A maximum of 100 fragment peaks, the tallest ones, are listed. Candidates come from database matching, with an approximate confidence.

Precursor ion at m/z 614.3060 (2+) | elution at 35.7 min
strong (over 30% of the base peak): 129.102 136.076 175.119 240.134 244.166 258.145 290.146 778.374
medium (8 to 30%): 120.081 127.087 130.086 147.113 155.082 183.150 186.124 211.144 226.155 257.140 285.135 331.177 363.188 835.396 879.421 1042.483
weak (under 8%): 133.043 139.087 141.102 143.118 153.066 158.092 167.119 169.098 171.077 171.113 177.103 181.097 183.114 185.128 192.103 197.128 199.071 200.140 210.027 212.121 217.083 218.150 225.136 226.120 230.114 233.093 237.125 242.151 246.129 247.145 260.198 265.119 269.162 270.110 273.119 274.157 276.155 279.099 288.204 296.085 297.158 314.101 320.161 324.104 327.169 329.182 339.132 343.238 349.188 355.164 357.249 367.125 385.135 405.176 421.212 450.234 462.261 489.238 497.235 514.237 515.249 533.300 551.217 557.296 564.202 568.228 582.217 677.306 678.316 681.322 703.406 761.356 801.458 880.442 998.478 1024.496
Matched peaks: 136.076 -> imm(Y), 158.092 -> y1-NH3, 169.098 -> b2-NH3, 175.119 -> y1, 186.124 -> b2, 273.119 -> y2-NH3, 290.146 -> y2, 331.177 -> b3-H2O, 349.188 -> b3, 405.176 -> y3, 450.234 -> b4, 489.238 -> internal PLYD, 681.322 -> y5, 778.374 -> y6, 879.421 -> y7, 1042.483 -> y8
Likeliest peptide: GKYTPLYDDR 0.99
Modifications: none; Precursor mass error: +3.5 ppm; Share of listed intensity explained: 29%; Protein: Uncharacterized protein (TDE_2595, Q73JI0); Location: 56-65; Taxon: Treponema denticola; Residues the ladder does not order: G1-K2, L6-Y7

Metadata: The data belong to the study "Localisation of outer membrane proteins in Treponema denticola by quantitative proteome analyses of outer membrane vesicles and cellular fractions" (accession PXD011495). Organism(s): Treponema denticola ATCC 35405. Sample conditions: strain: ATCC 35405. Digestion of the proteins employed trypsin. Fragmentation by HCD; spectra measured on Q Exactive.